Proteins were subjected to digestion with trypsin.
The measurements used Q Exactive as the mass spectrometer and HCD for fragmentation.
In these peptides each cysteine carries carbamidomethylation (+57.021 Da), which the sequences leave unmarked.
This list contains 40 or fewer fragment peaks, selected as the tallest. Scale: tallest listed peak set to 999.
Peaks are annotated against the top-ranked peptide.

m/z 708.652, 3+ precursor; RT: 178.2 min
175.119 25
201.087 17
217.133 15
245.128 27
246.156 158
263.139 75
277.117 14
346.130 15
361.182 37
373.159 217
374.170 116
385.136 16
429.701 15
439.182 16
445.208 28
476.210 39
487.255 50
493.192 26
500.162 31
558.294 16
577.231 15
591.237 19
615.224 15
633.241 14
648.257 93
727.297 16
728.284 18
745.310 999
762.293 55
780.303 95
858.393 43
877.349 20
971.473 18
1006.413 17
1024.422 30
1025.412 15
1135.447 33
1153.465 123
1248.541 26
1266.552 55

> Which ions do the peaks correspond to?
[(175.119, "y1"), (246.156, "y2"), (361.182, "y3"), (476.210, "y4"), (591.237, "y5"), (648.257, "y6"), (745.310, "y7"), (373.159, "y7++"), (858.393, "y8"), (429.701, "y8++"), (971.473, "y9"), (493.192, "b4"), (780.303, "b7"), (877.349, "b8"), (1024.422, "b9"), (1153.465, "b10"), (1266.552, "b11"), (727.297, "y7-H2O"), (728.284, "y7-NH3"), (762.293, "b7-H2O"), (1006.413, "b9-H2O"), (1135.447, "b10-H2O"), (1248.541, "b11-H2O"), (201.087, "int(EA)"), (217.133, "int(PF-CO)"), (245.128, "int(PF)"), (277.117, "int(FE)"), (374.170, "int(PFE)"), (385.136, "int(PGDD)"), (445.208, "int(EAPF)"), (487.255, "int(PFEL)"), (500.162, "int(PGDDD)")]

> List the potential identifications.
FSEESEAPFELIPGDDDAR
Probability: 0.99

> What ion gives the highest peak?
mz=745.310; ion=y7; description=the last 7 residues (PGDDDAR), charge 1+

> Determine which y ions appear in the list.
y1, y2, y3, y4, y5, y6, y7, y8 and y9.